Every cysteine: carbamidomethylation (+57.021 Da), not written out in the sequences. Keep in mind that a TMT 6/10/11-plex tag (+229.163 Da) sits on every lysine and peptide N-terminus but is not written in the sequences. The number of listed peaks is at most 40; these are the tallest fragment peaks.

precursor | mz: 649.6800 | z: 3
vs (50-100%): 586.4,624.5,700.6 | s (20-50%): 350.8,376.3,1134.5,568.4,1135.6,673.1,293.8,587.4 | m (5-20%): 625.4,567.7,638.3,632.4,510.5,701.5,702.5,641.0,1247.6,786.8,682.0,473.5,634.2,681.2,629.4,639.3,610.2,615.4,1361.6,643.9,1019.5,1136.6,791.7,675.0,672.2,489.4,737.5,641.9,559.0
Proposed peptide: AGDISCN[+0.9840]ADINPLK
ID confidence: 85%
Lower-ranked matches: something unlisted (15%)
Mods: deamidation on N7
Precursor error: -0.2 ppm
Matched intensity: 68%
Bond coverage: 7 of 13
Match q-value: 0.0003
Precursor neutral mass: 1946.018 Da
Matched peaks:
| m/z | ion |
|---|---|
| 293.8 | y3^2+ or b4^2+ |
| 350.8 | y4^2+ |
| 376.3 | y1 |
| 489.4 | y2 |
| 510.5 | b8^2+ |
| 559.0 | b9-H2O^2+ |
| 567.7 | b9^2+ |
| 568.4 | b4-H2O or y3-H2O |
| 586.4 | b4 or y3 |
| 615.4 | b10-H2O^2+ |
| 624.5 | b10^2+ |
| 638.3 | y9^2+ |
| 643.9 | parent-H2O^3+ |
| 700.6 | y4 |
| 701.5 | y4 iso1 |
| 1019.5 | b8 |
| 1134.5 | b9 |
| 1135.6 | b9 iso1 |
| 1247.6 | b10 |
| 1361.6 | b11 |

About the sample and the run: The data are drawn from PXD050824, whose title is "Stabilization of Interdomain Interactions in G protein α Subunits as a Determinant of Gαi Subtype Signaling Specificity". The sample was obtained from Homo sapiens. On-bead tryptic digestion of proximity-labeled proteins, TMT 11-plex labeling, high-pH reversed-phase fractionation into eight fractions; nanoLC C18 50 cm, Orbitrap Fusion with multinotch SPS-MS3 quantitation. Proteolysis: trypsin. The fragmentation method was CID, and the measurements were made on Orbitrap Fusion. The fragment scans are low resolution (about ±0.5 m/z).